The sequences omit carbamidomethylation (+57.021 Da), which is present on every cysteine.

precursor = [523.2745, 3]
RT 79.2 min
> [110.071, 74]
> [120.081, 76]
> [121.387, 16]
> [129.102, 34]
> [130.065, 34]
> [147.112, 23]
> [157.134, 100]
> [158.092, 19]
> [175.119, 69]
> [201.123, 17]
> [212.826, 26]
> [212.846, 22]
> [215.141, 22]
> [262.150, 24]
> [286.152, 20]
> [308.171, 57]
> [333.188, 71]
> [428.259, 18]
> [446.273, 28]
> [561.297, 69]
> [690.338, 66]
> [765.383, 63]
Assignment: GIHIDTGALEDLASR - 0.99
PTMs: none; Error: +0.9 ppm; Matched intensity: 59%; Bond coverage: 8 of 14; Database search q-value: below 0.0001; Observed mass: 1566.802 Da; Order not shown by the fragments: G1-H3, I4-A8
What each peak is:
| m/z | ion |
|---|---|
| 110.071 | imm(H) |
| 158.092 | y1-NH3 |
| 175.119 | y1 |
| 262.150 | y2 |
| 308.171 | b3 |
| 333.188 | y3 |
| 428.259 | y4-H2O |
| 446.273 | y4 |
| 561.297 | y5 |
| 690.338 | y6 |
| 765.383 | b8 |

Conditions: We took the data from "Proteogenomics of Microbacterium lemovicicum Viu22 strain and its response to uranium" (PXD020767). Source species: Microbacterium sp. LEw-1055. The sample: strain: Viu22. The proteins underwent trypsin digestion. The instrument used was Q Exactive HF.